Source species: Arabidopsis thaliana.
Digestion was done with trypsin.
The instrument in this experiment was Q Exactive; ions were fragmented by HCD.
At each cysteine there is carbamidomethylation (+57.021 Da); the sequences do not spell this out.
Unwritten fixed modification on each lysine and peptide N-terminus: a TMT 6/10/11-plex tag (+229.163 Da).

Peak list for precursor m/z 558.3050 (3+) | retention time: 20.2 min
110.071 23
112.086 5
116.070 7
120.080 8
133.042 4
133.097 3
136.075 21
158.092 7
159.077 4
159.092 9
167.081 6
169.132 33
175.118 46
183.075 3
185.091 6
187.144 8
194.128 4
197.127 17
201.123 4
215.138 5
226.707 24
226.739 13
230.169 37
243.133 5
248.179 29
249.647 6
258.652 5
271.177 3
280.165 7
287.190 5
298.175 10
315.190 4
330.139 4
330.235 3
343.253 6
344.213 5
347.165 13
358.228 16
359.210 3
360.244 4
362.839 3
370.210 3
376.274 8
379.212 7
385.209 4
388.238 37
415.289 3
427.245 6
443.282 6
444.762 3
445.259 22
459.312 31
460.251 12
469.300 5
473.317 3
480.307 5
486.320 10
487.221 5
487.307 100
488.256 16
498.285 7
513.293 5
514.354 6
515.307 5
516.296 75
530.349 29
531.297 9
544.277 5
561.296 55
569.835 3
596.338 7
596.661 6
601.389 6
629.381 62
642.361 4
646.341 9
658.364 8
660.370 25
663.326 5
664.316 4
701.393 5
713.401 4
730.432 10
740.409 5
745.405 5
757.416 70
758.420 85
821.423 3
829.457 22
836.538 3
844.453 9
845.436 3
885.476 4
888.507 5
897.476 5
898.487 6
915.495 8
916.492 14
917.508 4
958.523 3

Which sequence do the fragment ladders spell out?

Precursor: m/z 558.3050; charge: 3+; neutral mass: 1671.893 Da.

y series, C-terminal end first, starting from the mass of water plus a proton (19.018):
y1 175.118: +156.100 = R
y3 347.165: +172.047 = a gap consistent with D + G
y4 460.251: +113.086 = L/I
y5 561.296: +101.045 = T
y6 660.370: +99.074 = V
y7 757.416: +97.046 = P
y8 844.453: +87.037 = S
y9 915.495: +71.042 = A
Remainder from the last y ion to MH+: 757.41 = a stretch that the mass alone does not identify

We read the b series from the N-terminus, starting from a proton (1.007):
b1 358.228: +357.221 = Q with the terminal +229.16
b2 445.259: +87.031 = S
b3 516.296: +71.037 = A
b4 629.381: +113.085 = L/I
b5 758.420: +129.039 = E
b6 829.457: +71.037 = A
b7 916.492: +87.035 = S

These steps get as far as QSALEASPVTL(172.047 Da)R, leaving the gaps open. Read L as L or I.

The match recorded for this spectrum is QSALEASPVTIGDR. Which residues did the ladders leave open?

172.047 = GD (calculated 172.048)
Its calculated mass is 1671.899 Da, and the precursor gives 1671.893.

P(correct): 99%
Explained peaks: 175.118 y1, 347.165 y3, 460.251 y4, 561.296 y5, 660.370 y6, 757.416 y7, 379.212 y7²⁺, 844.453 y8, 915.495 y9, 358.228 b1, 445.259 b2, 516.296 b3, 629.381 b4, 758.420 b5, 829.457 b6, 916.492 b7, 158.092 y1-NH3, 330.139 y3-NH3, 544.277 y5-NH3, 642.361 y6-H2O, 370.210 y7-H2O²⁺, 897.476 y9-H2O, 427.245 b2-H2O, 498.285 b3-H2O, 740.409 b5-H2O, 898.487 b7-H2O, 330.235 a1, 601.389 a4, 730.432 a5, 888.507 a7, 159.077 SA internal, 167.081 SP-H2O internal, 169.132 PV-CO internal, 185.091 SP internal, 187.144 TI-CO internal, 197.127 PV internal, 201.123 VT internal, 215.138 TI internal, 243.133 LE internal, 280.165 PVT-H2O internal, 298.175 PVT internal, 385.209 ALEA internal, 112.086 immonium R-NH3, 230.169 tag ion, 917.508 b7 iso1